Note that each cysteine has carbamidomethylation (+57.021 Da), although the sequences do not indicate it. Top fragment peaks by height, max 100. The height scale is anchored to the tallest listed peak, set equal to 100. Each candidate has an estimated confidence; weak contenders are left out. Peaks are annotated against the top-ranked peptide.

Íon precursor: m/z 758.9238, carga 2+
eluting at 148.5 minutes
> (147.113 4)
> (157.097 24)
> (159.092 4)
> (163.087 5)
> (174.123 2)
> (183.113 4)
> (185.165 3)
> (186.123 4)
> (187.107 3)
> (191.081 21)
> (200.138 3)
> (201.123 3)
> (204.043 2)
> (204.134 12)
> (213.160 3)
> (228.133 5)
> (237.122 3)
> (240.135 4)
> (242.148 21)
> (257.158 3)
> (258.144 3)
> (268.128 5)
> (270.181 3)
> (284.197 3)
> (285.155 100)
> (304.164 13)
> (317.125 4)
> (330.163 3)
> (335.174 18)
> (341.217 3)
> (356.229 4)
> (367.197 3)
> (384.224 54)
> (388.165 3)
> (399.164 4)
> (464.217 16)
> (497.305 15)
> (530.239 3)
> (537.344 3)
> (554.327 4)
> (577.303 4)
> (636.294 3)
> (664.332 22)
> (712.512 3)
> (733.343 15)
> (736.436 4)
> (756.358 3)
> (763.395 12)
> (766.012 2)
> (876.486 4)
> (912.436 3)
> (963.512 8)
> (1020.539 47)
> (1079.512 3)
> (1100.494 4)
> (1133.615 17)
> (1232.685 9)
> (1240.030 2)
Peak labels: 285.155 = b3, 384.224 = b4, 1020.539 = y9, 157.097 = int GV, 242.148 = int QI, 1133.615 = y10, 497.305 = b5, 1232.685 = y11, 963.512 = y8, 268.128 = b3-NH3, 736.436 = b8-CH4SO, 356.229 = a4, 554.327 = b6, 183.113 = int SL-H2O, 147.113 = y1, 213.160 = int VI, 330.163 = int SLE, 270.181 = int VIG, 201.123 = int SL, 257.158 = a3, 185.165 = int VI-CO, 367.197 = b4-NH3
Likeliest peptide: IGNVIGVM(ox)SLEQIK
Chance of being right: 0.60
Runners-up: IGNVGIVM(ox)SLEQIK (prob. 0.15); anything else (prob. 0.25)
Neutral mass: 1515.833 Da

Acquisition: organism=Homo sapiens. Sample details: material: primary meningeal cells; extract: tryptic digest, total proteome. Enzyme: trypsin. The mass spectrometer was Q Exactive HF.